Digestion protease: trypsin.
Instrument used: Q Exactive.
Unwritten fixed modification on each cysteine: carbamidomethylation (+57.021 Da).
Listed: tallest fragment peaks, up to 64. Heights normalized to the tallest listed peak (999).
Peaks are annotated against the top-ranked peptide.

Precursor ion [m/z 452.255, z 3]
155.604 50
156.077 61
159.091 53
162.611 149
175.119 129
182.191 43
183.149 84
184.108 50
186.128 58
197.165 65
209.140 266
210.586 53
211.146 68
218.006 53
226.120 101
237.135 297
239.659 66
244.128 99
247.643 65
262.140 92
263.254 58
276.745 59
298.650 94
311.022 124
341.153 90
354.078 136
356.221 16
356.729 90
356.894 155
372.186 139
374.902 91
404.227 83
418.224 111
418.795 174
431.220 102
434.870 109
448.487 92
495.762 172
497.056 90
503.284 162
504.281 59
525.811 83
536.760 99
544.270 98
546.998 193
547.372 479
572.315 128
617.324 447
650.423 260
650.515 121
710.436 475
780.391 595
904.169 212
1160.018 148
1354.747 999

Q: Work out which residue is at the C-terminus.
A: Lysine (K).

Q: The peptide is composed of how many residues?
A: Peptide length = 11 residues.

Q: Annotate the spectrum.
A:
y2 +DK	262.140
y4 +LQ	503.284
y5 +N	617.324
y6 +Y	780.391
y8 2+ +PL	495.762
b2 +HV	237.135
y2-H2O	244.128
y3-H2O	372.186
b7-NH3 2+	418.224
a2	209.140
precursor	1354.747
internal LYNL	504.281

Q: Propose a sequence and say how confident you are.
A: HVKPLYNLQDK - secure, 99%

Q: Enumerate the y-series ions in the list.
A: y2, y4, y5, y6 and y8.

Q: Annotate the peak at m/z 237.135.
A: m/z 237.135 corresponds to b2, i.e. the first 2 residues (HV), charge 1+.